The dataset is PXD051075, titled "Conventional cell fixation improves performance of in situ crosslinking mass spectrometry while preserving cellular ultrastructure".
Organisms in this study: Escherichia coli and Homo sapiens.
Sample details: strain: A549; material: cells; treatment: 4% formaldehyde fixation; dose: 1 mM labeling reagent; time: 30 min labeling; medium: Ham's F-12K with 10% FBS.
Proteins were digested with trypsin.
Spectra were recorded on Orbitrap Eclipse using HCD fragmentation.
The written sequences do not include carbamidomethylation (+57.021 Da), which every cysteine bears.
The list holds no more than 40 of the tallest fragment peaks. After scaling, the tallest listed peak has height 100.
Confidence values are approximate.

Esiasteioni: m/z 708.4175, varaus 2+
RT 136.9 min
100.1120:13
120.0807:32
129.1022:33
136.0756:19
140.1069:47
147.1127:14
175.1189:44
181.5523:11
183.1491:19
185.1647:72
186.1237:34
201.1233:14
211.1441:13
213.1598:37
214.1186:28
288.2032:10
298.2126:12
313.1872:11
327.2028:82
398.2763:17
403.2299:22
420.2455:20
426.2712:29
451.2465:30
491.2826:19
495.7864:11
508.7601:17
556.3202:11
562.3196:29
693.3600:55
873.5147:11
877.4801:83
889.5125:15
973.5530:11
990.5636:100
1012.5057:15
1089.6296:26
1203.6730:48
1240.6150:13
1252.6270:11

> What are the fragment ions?
147.1127: y1 +K, 420.2455: y4 +SSV, 491.2826: y5 +A, 562.3196: y6 +A, 693.3600: y7 +M, 877.4801: y8 +K[+56.0262], 990.5636: y9 +L, 495.7864: y9++, 1089.6296: y10 +V, 1203.6730: y11 +N, 213.1598: b2 +LV, 327.2028: b3 +N, 426.2712: b4 +V, 129.1022: y1-H2O, 185.1647: a2, 398.2763: a4, 186.1237: internal VN-CO, 214.1186: internal VN, 298.2126: internal LK[+56.0262], 313.1872: internal VNV

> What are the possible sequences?
#1 LVNVLK[+56.0262]MAASSVK [90%]